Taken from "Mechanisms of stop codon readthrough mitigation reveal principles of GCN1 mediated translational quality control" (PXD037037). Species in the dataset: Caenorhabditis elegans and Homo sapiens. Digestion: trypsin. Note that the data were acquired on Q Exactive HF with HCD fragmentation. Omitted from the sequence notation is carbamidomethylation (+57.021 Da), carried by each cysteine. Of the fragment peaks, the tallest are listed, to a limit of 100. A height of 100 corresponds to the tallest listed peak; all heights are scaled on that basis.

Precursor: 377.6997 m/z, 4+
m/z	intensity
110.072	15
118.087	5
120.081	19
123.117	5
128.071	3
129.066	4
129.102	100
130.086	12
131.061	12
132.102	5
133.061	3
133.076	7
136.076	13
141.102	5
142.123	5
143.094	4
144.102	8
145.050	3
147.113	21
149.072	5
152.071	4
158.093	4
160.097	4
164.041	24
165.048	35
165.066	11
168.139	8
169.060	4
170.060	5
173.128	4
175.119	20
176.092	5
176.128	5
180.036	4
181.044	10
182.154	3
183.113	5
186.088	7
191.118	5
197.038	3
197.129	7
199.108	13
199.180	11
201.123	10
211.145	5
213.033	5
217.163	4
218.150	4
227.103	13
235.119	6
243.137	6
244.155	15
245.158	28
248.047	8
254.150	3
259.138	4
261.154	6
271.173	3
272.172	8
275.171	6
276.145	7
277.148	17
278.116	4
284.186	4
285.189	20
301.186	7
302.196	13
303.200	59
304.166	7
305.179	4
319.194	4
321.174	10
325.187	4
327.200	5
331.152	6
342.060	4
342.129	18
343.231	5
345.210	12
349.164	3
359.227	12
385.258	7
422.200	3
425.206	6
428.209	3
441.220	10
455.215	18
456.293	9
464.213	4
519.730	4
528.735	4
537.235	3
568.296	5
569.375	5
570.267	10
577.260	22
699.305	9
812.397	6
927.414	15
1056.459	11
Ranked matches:
  LIKPEDLEEHER (confidence 99%)
Modified residues: none
Theoretical neutral mass: 1506.7678 Da
Backbone bonds with an ion: 9 of 11
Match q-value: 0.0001
Source protein: Bestrophin homolog 14 (best-14, Q19978)
Species: Caenorhabditis elegans
Neutral mass: 1506.770 Da
Annotated peaks: 175.119 y1 +R, 304.166 y2 +E, 441.220 y3 +H, 570.267 y4 +E, 699.305 y5 +E, 812.397 y6 +L, 927.414 y7 +D, 464.213 y7^2+, 1056.459 y8 +E, 528.735 y8^2+, 577.260 y9^2+ +P, 158.093 y1-NH3, 455.215 y7-H2O^2+, 519.730 y8-H2O^2+, 218.150 b4-NH3^2+, 199.180 a2, 110.072 Imm-H